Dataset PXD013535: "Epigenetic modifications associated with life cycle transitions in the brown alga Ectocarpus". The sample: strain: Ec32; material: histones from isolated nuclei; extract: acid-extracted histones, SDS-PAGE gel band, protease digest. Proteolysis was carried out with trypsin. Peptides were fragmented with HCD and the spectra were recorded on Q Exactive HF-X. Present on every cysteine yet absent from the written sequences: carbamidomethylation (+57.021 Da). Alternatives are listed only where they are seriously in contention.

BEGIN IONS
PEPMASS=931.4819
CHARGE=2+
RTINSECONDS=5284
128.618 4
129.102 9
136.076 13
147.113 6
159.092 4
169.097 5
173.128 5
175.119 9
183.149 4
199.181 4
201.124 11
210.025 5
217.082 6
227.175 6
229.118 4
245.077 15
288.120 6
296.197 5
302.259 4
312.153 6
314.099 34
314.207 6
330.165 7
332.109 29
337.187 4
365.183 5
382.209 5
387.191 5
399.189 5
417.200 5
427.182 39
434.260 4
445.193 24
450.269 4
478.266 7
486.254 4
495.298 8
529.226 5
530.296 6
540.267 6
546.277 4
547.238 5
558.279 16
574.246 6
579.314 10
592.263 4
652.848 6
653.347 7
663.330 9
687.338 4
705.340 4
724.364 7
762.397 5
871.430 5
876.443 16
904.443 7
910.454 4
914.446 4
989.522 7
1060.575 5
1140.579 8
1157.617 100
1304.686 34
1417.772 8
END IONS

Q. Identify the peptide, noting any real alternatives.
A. DESLLFPAINVNDSVTK - confident

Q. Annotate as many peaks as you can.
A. [(129.102, "y1-H2O"), (147.113, "y1"), (169.097, "int. PA"), (173.128, "int. SL-CO"), (199.181, "int. LL-CO"), (201.124, "int. SL"), (217.082, "a2"), (227.175, "int. LL"), (245.077, "b2"), (296.197, "int. SLL-H2O"), (312.153, "int. ESL-H2O"), (314.099, "b3-H2O"), (314.207, "int. SLL"), (330.165, "int. ESL"), (332.109, "b3"), (417.200, "a4"), (427.182, "b4-H2O"), (434.260, "y4"), (445.193, "b4"), (540.267, "b5-H2O"), (558.279, "b5"), (579.314, "y11 2+"), (652.848, "y12 2+"), (653.347, "y12 2+ M+1"), (663.330, "y6"), (687.338, "b6-H2O"), (705.340, "b6"), (762.397, "y7"), (876.443, "y8"), (989.522, "y9"), (1060.575, "y10"), (1140.579, "y11-NH3"), (1157.617, "y11"), (1304.686, "y12"), (1417.772, "y13")]